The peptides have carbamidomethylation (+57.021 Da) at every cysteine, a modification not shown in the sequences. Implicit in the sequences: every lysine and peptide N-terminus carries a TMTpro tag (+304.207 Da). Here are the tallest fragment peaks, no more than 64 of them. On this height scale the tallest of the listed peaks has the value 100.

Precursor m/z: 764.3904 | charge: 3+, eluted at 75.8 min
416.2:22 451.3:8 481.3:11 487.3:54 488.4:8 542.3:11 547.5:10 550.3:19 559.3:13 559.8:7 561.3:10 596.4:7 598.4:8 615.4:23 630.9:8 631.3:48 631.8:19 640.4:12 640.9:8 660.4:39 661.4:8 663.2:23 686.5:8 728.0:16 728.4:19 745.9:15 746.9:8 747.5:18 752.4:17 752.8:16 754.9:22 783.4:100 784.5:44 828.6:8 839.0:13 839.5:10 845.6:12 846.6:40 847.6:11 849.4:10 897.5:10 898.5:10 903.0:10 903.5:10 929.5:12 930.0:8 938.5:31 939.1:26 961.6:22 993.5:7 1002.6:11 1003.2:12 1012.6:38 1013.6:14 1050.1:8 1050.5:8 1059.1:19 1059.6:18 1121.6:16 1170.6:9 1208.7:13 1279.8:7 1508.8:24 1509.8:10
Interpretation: EILSVDCSANN[+0.9840]PAQAQLR [0.60] or EILSVDCSAN[+0.9840]NPAQAQLR [0.35]
The peaks do not settle the modification site.
Species: Macaca mulatta
Explained peaks (first sequence): 416.2: y3 | 487.3: y4 | 615.4: y5 | 686.5: y6 | 783.4: y7 | 898.5: y8 | 1012.6: y9 | 542.3: y10++ | 1170.6: y11 | 547.5: b2 | 660.4: b3 | 747.5: b4 | 846.6: b5 | 961.6: b6 | 1121.6: b7 | 1208.7: b8 | 1279.8: b9 | 640.4: b9++ | 1508.8: b11 | 754.9: b11++ | 839.0: b13++ | 903.0: b14++ | 938.5: b15++ | 1002.6: b16++ | 1059.1: b17++ | 598.4: y5-NH3 | 828.6: b5-H2O | 631.3: b9-H2O++ | 745.9: b11-H2O++ | 993.5: b16-H2O++ | 1050.1: b17-H2O++ | 929.5: y17++ or b15-H2O++ | 488.4: y4 iso1 | 661.4: b3 iso1 | 784.5: y7 iso1 | 847.6: b5 iso1 | 1013.6: y9 iso1 | 1509.8: b11 iso1

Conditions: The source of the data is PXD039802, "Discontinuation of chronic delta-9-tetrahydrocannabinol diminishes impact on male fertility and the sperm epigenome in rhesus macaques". Sample origin: Macaca mulatta. Digestion enzyme: trypsin. Source instrument: Orbitrap Fusion. Expect fragment mass errors of up to 0.5 m/z.